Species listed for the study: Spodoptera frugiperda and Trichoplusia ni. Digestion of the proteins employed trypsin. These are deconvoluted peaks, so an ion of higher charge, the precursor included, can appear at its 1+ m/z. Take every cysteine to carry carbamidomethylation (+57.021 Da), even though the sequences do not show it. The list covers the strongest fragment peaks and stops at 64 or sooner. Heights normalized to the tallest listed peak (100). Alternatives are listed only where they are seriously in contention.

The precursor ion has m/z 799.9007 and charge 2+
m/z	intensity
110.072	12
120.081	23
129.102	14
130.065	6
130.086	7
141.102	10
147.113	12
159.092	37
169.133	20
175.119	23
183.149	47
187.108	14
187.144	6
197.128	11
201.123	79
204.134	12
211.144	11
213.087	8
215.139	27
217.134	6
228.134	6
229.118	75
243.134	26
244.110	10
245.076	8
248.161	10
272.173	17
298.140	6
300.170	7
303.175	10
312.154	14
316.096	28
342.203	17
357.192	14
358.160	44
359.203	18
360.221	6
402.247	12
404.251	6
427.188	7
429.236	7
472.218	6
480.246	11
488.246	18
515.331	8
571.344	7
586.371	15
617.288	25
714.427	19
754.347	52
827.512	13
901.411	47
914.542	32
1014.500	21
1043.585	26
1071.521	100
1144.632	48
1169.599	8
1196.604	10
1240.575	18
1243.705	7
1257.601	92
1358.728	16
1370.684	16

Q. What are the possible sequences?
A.
1) DIIWGLFHEESPR [99%]

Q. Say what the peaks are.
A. Imm-H (110.07), Imm-F (120.08), Imm-W (159.09), y1 (175.12), a2 (201.12), b2 (229.12), internal-WG (244.11), y2 (272.17), internal-IW (300.17), b3 (342.20), internal-IWG (357.19), y3 (359.20), y4 (488.25), y5 (617.29), y6 (754.35), y7 (901.41), y8 (1014.50), y9 (1071.52), y10 (1257.60), y11 (1370.68)

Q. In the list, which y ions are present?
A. y1, y2, y3, y4, y5, y6, y7, y8, y9, y10 and y11.